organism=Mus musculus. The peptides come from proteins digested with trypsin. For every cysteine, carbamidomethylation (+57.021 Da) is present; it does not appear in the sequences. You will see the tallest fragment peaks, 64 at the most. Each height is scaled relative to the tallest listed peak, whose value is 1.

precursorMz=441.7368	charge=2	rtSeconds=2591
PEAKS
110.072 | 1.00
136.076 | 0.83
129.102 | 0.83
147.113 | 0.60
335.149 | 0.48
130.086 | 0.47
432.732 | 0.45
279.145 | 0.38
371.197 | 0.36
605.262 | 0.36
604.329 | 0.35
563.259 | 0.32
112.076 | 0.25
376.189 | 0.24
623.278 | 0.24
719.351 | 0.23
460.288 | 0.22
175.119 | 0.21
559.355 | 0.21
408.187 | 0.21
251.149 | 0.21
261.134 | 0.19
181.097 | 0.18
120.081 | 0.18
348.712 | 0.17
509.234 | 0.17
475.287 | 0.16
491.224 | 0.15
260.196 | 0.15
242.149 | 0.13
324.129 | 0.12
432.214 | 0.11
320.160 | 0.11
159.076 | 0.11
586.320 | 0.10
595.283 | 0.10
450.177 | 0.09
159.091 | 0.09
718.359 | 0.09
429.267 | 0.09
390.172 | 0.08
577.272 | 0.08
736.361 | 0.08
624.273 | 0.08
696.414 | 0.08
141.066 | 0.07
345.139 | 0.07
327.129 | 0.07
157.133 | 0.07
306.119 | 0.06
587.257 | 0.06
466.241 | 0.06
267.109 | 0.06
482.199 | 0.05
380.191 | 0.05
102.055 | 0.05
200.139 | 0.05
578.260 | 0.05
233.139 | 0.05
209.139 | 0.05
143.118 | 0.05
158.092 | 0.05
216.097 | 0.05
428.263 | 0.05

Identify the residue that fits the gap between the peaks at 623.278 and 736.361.
Spacing 113.083 -> leucine or isoleucine (L/I), residue mass 113.084.

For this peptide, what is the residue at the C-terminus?
Lysine, written K.

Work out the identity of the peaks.
imm. E (102.055), imm. H (110.072), y1-H2O (129.102), y1-NH3 (130.086), y1 (147.113), internal-TN (216.097), a2 (251.149), y2 (260.196), b2-H2O (261.134), internal-HE (267.109), b2 (279.145), internal-ETN-H2O (327.129), internal-ETN (345.139), y6²⁺ (371.197), a3 (380.191), b3-H2O (390.172), b3 (408.187), precursor-H2O²⁺ (432.732), y4 (475.287), internal-HETN (482.199), b4-H2O (491.224), b4 (509.234), y5-H2O (586.320), a5 (595.283), y5 (604.329), b5-H2O (605.262), b5 (623.278), b6 (736.361)

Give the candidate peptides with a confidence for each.
(fo)-IHETNLK
Conf.: good, 90%
Other contenders: n/a

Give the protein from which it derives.
Aconitate hydratase, mitochondrial (Aco2, Q99KI0), residues 694 to 700.

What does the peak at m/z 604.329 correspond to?
m/z 604.329 is y5: the last 5 residues (ETNLK), charge 1+.

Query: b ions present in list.
b2, b3, b4, b5 and b6.

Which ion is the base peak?
What appears at m/z 110.072 is imm. H, namely the immonium ion of histidine.